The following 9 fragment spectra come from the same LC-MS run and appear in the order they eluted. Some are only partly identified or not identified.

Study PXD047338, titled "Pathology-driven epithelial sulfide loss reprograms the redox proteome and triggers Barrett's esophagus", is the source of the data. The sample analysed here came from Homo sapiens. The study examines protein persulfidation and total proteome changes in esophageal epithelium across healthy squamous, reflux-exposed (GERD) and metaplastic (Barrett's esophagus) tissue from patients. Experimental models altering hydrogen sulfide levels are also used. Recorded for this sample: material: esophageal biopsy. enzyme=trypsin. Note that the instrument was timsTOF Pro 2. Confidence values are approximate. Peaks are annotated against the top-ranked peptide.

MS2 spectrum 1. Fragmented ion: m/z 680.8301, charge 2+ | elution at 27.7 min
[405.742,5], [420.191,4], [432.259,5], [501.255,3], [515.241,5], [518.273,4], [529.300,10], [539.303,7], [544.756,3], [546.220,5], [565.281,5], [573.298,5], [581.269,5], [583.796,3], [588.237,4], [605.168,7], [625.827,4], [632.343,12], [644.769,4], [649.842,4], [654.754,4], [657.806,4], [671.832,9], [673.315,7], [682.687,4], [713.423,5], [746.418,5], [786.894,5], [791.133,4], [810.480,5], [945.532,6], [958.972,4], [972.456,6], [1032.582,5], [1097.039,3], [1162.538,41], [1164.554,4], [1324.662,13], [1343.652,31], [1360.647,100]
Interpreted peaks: no ion series assigned
Candidate sequences: not identified
Neutral mass: 1359.646 Da

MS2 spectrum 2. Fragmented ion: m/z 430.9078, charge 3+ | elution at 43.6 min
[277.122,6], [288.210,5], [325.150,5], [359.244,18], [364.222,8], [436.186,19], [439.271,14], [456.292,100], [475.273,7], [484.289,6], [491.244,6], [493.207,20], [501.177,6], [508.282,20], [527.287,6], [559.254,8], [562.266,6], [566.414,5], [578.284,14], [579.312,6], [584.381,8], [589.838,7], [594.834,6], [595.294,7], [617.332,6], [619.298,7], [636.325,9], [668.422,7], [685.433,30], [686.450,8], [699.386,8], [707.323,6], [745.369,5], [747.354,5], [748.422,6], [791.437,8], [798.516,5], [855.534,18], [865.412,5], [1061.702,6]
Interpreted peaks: no ion series assigned
Candidate sequences: no confident match
Neutral mass: 1289.702 Da

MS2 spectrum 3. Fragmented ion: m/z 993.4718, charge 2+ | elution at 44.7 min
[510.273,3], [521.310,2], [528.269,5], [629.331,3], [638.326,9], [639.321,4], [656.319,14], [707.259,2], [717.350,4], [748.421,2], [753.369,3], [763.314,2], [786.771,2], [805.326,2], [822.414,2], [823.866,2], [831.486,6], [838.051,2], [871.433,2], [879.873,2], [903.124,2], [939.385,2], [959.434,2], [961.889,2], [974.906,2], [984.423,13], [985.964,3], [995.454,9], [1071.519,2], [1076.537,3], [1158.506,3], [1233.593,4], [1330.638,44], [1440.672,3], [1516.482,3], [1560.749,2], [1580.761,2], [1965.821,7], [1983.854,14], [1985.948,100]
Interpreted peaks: no ion series assigned
Candidate sequences: unassigned
Neutral mass: 1984.929 Da

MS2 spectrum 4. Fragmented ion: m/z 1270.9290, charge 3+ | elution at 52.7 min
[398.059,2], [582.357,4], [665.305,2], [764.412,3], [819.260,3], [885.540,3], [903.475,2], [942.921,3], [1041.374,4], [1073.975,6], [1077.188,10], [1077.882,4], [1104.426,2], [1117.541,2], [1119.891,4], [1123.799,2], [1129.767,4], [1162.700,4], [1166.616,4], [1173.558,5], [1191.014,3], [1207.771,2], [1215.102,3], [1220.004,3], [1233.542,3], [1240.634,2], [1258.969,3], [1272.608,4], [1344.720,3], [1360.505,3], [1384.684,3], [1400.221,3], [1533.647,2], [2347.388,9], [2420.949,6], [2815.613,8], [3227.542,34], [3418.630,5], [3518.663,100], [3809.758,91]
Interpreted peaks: no ion series assigned
Candidate sequences: no confident match
Neutral mass: 3809.765 Da

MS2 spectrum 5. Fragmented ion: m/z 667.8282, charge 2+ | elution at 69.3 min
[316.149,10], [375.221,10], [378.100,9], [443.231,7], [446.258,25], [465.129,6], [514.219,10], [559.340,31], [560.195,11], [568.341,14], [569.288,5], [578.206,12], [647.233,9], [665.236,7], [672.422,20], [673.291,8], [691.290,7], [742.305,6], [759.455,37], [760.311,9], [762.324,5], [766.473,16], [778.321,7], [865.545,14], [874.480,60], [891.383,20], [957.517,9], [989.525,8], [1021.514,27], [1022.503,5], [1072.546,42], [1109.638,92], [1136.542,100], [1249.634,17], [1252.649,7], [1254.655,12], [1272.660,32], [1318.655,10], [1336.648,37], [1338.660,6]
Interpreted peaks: no ion series assigned
Candidate sequences: unidentified
Neutral mass: 1333.642 Da

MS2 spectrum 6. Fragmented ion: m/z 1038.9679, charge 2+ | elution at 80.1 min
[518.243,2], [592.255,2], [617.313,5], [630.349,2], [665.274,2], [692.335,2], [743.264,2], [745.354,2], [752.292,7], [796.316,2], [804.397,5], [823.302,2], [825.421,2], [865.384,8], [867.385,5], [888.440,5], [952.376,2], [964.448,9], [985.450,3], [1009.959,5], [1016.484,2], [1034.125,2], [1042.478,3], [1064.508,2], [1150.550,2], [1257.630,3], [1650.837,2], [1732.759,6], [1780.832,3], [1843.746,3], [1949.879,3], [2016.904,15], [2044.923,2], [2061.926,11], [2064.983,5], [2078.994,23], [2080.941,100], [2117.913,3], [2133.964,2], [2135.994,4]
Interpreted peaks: no ion series assigned
Candidate sequences: no reliable match
Neutral mass: 2075.921 Da

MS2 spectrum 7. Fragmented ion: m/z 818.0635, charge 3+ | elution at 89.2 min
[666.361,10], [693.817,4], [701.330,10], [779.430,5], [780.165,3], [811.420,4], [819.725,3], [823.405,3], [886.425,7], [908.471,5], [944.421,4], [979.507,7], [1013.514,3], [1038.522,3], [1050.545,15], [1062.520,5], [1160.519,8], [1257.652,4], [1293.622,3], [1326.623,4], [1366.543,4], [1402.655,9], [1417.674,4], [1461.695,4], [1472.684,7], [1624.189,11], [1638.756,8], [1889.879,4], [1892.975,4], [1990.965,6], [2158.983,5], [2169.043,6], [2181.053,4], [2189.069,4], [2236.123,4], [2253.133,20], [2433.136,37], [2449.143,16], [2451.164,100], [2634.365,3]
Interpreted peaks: no ion series assigned
Candidate sequences: unknown
Neutral mass: 2451.169 Da
Seems to contain ions of: QAADQM[+15.9949]KNQEQLAAELAEFTAK, 3+, precursor 817.73. Ions: y7 779.430, y8 908.471, y9 979.507, y10 1050.545, b13 1472.684, y19 2181.053

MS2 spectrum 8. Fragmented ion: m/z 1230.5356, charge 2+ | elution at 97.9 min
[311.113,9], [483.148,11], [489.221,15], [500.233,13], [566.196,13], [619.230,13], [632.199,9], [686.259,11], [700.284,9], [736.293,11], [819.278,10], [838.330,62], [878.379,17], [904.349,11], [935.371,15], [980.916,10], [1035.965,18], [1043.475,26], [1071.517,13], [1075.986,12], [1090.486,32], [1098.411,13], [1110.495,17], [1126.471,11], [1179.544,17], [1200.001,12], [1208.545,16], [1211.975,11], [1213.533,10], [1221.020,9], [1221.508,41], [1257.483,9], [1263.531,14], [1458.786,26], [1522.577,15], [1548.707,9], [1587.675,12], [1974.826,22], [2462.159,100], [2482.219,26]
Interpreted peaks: no ion series assigned
Candidate sequences: not identified
Neutral mass: 2459.057 Da

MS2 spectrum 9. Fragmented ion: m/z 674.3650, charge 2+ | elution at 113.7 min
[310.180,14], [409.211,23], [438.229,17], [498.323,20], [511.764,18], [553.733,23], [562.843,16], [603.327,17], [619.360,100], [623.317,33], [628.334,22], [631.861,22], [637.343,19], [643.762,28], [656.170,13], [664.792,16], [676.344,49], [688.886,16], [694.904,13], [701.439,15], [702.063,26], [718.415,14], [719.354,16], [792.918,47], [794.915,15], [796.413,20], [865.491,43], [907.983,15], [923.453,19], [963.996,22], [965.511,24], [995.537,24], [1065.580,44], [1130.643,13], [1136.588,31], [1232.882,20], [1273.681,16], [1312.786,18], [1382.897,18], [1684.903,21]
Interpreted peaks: no ion series assigned
Candidate sequences: no peptide assigned
Neutral mass: 1346.715 Da